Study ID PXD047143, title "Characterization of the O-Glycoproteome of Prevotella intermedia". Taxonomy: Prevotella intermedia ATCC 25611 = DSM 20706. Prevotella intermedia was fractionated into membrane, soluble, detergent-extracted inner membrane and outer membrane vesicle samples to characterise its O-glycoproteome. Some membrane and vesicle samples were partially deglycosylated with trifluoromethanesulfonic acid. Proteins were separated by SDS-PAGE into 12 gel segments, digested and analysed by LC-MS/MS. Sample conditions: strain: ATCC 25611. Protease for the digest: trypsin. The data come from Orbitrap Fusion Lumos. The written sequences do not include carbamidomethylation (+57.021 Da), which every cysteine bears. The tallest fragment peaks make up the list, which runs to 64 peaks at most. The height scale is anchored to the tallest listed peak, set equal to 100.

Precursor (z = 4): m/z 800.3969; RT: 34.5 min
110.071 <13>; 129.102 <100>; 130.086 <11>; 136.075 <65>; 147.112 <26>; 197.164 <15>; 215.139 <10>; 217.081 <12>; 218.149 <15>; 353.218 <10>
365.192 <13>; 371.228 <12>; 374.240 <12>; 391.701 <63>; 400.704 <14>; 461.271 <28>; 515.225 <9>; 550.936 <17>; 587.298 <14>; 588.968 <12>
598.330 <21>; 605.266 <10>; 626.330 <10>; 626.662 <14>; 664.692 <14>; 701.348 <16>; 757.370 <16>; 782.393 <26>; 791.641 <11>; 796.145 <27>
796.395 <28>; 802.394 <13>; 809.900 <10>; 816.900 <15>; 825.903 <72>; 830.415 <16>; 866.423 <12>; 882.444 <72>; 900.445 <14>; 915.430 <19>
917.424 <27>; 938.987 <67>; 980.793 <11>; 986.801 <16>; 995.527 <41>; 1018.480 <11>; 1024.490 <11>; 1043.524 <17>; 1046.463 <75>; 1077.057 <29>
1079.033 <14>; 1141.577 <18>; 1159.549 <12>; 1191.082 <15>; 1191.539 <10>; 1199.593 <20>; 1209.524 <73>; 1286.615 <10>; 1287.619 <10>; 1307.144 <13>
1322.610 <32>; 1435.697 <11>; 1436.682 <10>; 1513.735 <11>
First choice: KIESENTDEYIILHNIQDKDW(+15.99)HSGVAK
Conf.: 90%
Elemental formula: C140H216N38O48
Monoisotopic mass: 3197.5629 Da
Explained intensity: 84%
Cleavages seen: 21 of 26
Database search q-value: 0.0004
Protein match: Peptidase M6 (CTM62_02565, A0A2D3L5B1)
Position in protein: 406-432
Measured neutral mass: 3197.558 Da
Assignments: imm(H) (110.07) | y1-H2O (129.10) | y1-NH3 (130.09) | imm(Y) (136.08) | y1 (147.11) | int(ES) (217.08) | y2 (218.15) | b3-H2O (353.22) | int(LHN) (365.19) | b3 (371.23) | y4 (374.24) | y7-H2O^2 (391.70) | y7^2 (400.70) | y5 (461.27) | b9-NH3^2 (515.23) | y14^3 (550.94) | b5 (587.30) | y6 (598.33) | b10^2 (605.27) | y16^3 (626.33) | y16^3 13C (626.66) | b6 (701.35) | y13^2 (757.37) | y7-H2O (782.39) | p-NH3^4 (796.15) | p-NH3^4 13C (796.40) | b7 (802.39) | y14-H2O^2 (816.90) | y14^2 (825.90) | y15^2 (882.44) | b15^2 (900.45) | y8 (915.43) | b8 (917.42) | y16^2 (938.99) | y17^2 (995.53) | y9 (1043.52) | b9 (1046.46) | y18^2 (1077.06) | y19^2 (1141.58) | b20-H2O^2 (1191.08) | b10 (1209.52) | y11 (1286.62) | y11 13C (1287.62) | b11 (1322.61) | b12 (1435.70) | y13 (1513.74)